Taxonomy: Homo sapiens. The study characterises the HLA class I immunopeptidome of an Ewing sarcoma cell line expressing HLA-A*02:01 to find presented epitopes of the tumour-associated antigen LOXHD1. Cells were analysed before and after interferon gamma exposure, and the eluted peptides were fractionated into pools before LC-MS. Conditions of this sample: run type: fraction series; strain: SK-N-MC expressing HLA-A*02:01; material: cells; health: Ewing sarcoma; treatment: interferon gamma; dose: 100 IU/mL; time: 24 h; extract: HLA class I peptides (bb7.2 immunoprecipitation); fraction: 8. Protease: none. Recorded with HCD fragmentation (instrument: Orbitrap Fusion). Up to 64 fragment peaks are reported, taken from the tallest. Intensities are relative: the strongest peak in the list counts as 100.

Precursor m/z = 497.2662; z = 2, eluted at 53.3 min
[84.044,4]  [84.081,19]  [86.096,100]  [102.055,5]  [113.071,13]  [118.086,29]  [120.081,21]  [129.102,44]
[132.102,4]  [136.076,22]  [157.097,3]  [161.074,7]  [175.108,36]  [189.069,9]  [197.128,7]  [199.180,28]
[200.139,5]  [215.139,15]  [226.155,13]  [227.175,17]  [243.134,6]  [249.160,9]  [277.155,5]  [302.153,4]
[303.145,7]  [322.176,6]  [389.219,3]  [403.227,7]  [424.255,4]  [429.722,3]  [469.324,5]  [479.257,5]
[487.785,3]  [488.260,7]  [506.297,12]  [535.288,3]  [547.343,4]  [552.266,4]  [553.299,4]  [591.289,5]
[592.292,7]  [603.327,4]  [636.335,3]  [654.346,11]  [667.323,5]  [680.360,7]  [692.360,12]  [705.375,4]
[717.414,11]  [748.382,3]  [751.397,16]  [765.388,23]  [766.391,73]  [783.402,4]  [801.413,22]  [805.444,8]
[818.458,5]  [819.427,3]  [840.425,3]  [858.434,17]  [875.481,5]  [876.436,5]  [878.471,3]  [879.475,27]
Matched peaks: L/I immonium (86.096); y(2) (175.108); y(1) (118.086); b(7)-H2O (801.413); F immonium (120.081); K-NH3 immonium (84.081); b(8)-H2O (858.434); y(7) (751.397); a(2) (215.139); b(6)-H2O (654.346); prec-H2O++ (488.260); y(6) (680.360); y(3) (322.176); b(2) (243.134); b(5)-H2O++ (277.155); a(1) (102.055); int. AK (200.139); E-H2O immonium (84.044); b(5)-H2O (553.299); b(4)-H2O (424.255); y(5) (552.266); y(2)-H2O (157.097); b(7) (819.427); b(8)-H2O++ (429.722)
Sequence: ELAKETFGV
Match probability: 99%
Calculated monoisotopic mass: 992.5179 Da; Mass error: -0.0 ppm; Cleavages seen: 6 of 8; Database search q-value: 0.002; Organism: Homo sapiens; Measured neutral mass: 992.518 Da